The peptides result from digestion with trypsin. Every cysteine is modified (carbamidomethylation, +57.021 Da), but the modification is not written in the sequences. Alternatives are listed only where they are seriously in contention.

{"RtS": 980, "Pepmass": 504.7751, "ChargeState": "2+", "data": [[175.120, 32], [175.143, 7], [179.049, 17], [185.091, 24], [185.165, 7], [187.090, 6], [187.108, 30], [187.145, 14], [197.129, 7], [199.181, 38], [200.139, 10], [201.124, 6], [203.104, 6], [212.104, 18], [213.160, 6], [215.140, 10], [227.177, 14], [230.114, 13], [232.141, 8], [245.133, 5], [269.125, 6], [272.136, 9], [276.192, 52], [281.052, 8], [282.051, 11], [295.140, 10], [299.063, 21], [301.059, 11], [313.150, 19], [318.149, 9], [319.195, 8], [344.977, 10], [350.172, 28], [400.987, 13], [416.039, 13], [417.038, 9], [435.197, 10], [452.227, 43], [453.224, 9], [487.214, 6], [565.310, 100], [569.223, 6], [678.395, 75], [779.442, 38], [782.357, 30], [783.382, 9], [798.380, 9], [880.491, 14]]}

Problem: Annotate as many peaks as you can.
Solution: [(175.12, "y1"), (452.23, "y3"), (565.31, "y4"), (678.40, "y5"), (779.44, "y6"), (880.49, "y7"), (230.11, "b3"), (272.14, "y2-NH3"), (435.20, "y3-NH3"), (212.10, "b3-H2O"), (313.15, "b4-H2O"), (185.09, "int. TT-H2O"), (187.15, "int. TL-CO"), (197.13, "int. TL-H2O"), (199.18, "int. LL-CO"), (203.10, "int. TT"), (215.14, "int. TL"), (227.18, "int. LL")]

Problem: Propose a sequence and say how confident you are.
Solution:
- GATTLLYNR, near certain, 99%

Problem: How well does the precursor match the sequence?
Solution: Using the theoretical m/z of 504.7773, one obtains an error of -4.3 ppm.

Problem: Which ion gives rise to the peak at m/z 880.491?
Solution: The ion y7 accounts for m/z 880.491: the last 7 residues (TTLLYNR), charge 1+.

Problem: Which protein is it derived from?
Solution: Lipase I (LIPI, M3YGZ2, Mustela putorius), residues 114 to 122.